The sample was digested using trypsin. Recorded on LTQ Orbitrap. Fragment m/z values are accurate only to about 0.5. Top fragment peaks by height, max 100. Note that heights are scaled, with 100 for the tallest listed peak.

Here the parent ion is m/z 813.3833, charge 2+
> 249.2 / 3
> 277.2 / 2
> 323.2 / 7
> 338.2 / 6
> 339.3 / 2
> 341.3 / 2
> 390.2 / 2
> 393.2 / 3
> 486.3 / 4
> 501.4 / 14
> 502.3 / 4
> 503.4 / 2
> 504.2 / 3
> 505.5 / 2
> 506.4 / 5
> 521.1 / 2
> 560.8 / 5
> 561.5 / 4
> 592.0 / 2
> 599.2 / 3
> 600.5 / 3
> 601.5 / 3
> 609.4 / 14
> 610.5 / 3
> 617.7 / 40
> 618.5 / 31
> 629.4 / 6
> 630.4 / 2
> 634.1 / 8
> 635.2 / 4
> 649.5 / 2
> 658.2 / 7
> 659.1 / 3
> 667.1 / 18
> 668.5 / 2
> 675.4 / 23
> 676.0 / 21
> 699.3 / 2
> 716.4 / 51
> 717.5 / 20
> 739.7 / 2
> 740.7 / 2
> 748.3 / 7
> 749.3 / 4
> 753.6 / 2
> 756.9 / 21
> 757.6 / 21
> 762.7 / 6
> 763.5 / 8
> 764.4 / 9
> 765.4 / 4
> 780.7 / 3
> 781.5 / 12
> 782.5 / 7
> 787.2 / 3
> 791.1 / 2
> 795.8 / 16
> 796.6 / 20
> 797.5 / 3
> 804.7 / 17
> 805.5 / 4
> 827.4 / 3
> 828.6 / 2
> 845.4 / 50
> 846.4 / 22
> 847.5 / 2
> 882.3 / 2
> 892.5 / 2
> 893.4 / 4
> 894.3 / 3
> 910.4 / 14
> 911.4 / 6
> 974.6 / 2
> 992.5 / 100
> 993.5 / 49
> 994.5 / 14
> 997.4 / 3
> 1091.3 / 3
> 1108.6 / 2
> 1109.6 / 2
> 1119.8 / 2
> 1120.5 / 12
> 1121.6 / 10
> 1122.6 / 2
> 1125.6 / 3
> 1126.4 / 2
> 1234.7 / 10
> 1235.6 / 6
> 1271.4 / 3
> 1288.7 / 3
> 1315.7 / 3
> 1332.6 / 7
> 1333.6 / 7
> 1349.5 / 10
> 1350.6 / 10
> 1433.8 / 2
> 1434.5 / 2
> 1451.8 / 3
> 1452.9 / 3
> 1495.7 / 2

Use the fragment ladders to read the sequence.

The precursor has m/z 813.3833 and charge 2+, which gives a neutral mass of 1624.752 Da.

y series from the C-terminal end, starting value H2O + H+ (19.018):
y2 338.2: +319.2 = possibly R + Y (order not shown)
y3 501.4: +163.2 = Y
y4 629.4: +128.0 = K/Q
y5 716.4: +87.0 = S
y6 845.4: +129.0 = E
y7 992.5: +147.1 = F
y8 1120.5: +128.0 = K/Q
y9 1234.7: +114.2 = N
y10 1349.5: +114.8 = D
From the final y ion to the whole peptide (MH+): 276.3 = possibly E + F, or E + M(+15.99), or L/I + Y (order not shown)

Take a proton (1.007) as the start and read the b series from the N-terminus:
b2 277.2: +276.2 = possibly E + F, or E + M(+15.99), or L/I + Y (order not shown)
b4 506.4: +229.2 = possibly D + N, or K/Q + T (order not shown)
b6 781.5: +275.1 = possibly C(+57.02) + D, or F + K/Q, or K/Q + M(+15.99) (order not shown)
b7 910.4: +128.9 = E
b8 997.4: +87.0 = S
b9 1125.6: +128.2 = K/Q
b10 1288.7: +163.1 = Y
b11 1451.8: +163.1 = Y
The last b ion falls 155.9 short of MH+ minus water, which corresponds to R

These steps get as far as {276.2}DN(K/Q)FES(K/Q)YYR, leaving the gaps open.

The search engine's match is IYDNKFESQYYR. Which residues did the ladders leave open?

IY weighs 276.147, for the gap of 276.2.
Whole peptide: calculated 1624.752 Da, measured 1624.752.

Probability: 99%
Matched peaks:
249.2 a2
277.2 b2
338.2 y2
501.4 y3
502.3 y3 isotope
506.4 b4
560.8 y8^2+
617.7 y9^2+
629.4 y4
630.4 y4 isotope
675.4 y10^2+
716.4 y5
717.5 y5 isotope
756.9 y11^2+
763.5 b6-18
764.4 b6-17
765.4 b6-17 isotope
781.5 b6
782.5 b6 isotope
804.7 parent-18^2+
827.4 y6-18
845.4 y6
846.4 y6 isotope
893.4 b7-17
910.4 b7
911.4 b7 isotope
992.5 y7
993.5 y7 isotope
997.4 b8
1108.6 b9-17
1109.6 b9-17 isotope
1120.5 y8
1121.6 y8 isotope
1125.6 b9
1126.4 b9 isotope
1234.7 y9
1235.6 y9 isotope
1288.7 b10
1332.6 y10-17
1333.6 y10-17 isotope
1349.5 y10
1350.6 y10 isotope
1451.8 b11
1452.9 b11 isotope